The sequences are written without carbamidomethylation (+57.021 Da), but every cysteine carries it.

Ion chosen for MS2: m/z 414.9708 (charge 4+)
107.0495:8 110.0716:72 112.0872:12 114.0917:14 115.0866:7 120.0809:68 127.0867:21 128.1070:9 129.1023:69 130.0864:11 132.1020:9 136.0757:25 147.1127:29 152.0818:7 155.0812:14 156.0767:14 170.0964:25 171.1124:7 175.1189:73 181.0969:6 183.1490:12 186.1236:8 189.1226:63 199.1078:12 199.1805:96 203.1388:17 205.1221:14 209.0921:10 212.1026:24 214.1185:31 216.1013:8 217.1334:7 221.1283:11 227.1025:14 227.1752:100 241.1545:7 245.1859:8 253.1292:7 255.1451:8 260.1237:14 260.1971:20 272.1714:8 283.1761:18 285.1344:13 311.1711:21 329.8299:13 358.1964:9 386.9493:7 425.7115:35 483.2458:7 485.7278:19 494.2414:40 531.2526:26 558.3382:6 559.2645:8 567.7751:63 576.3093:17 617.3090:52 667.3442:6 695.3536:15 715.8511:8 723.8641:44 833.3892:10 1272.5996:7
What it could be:
1. LPGGVVFHYRPGSDR (prob. 99%)
Modifications: none | Molecular formula: C75H113N23O20 | Monoisotopic mass: 1655.8532 Da | Share of listed intensity explained: 50% | Source protein: Aggrecan core protein (ACAN, F7C3C6) | Location: 480-494 | Neutral mass: 1655.854 Da | Order not shown by the fragments: L1-P2, G4-V5, Y9-R10, P11-D14
Annotated peaks: {"imm(H)": 110.0716, "imm(R-NH3)": 112.0872, "imm(F)": 120.0809, "int PG-CO": 127.0867, "imm(Y)": 136.0757, "int PG": 155.0812, "y1": 175.1189, "a2": 183.1490, "y4-NH3++": 209.0921, "int PGG": 212.1026, "int GGV": 214.1185, "int FH": 285.1344, "int PGGV": 311.1711, "y8+++": 329.8299, "y7++": 425.7115, "y8-NH3++": 485.7278, "y8++": 494.2414, "y5": 531.2526, "y9-NH3++": 559.2645, "y9++": 567.7751, "y10++": 617.3090, "y12++": 695.3536, "y13++": 723.8641, "y7-NH3": 833.3892}

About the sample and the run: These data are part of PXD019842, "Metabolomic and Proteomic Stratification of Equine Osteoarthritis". Origin (species): Equus caballus. Experimental condition: material: synovial fluid; extract: ProteoMiner depleted. The proteins were cleaved with trypsin. Spectrometer: Q Exactive.